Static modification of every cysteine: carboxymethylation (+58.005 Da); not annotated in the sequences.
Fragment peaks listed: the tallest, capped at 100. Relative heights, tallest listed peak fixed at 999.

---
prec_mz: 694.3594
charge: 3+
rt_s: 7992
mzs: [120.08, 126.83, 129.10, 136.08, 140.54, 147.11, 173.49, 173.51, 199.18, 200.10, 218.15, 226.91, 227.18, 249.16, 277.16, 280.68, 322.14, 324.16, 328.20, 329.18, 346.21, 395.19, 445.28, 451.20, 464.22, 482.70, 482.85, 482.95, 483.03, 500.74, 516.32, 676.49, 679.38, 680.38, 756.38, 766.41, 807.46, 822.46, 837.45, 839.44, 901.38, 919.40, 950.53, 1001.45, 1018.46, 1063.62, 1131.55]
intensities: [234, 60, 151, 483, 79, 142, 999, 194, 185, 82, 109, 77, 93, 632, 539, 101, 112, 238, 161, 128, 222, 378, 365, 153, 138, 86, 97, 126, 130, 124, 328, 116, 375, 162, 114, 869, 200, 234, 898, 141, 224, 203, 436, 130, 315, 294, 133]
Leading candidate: IYCPPEASVLLASYAVQAK (very strong, 99%)
Molecular formula: C95H149N21O29S
Precursor error: +0.6 ppm
Share of listed intensity explained: 71%
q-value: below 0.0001
Taxon: Homo sapiens
Neutral mass: 2080.056 Da
Stretches of unproven order: I1-Y2, P4-S8
Peak labels: y1-H2O at 129.10 | imm. Y at 136.08 | y1 at 147.11 | int(LL-CO) at 199.18 | int(QA) at 200.10 | y2 at 218.15 | int(LL) at 227.18 | a2 at 249.16 | b2 at 277.16 | int(ASY) at 322.14 | int(PPE) at 324.16 | y3-H2O at 328.20 | y3-NH3 at 329.18 | y3 at 346.21 | int(PPEA) at 395.19 | y4 at 445.28 | y5 at 516.32 | y6 at 679.38 | y7 at 766.41 | y16^2 at 822.46 | y8 at 837.45 | b8-H2O at 901.38 | b8 at 919.40 | y9 at 950.53 | b9 at 1018.46 | y10 at 1063.62 | b10 at 1131.55

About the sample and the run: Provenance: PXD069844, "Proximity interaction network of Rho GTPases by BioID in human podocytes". The sample comes from Homo sapiens. Digestion protease: trypsin. The data come from Orbitrap Fusion.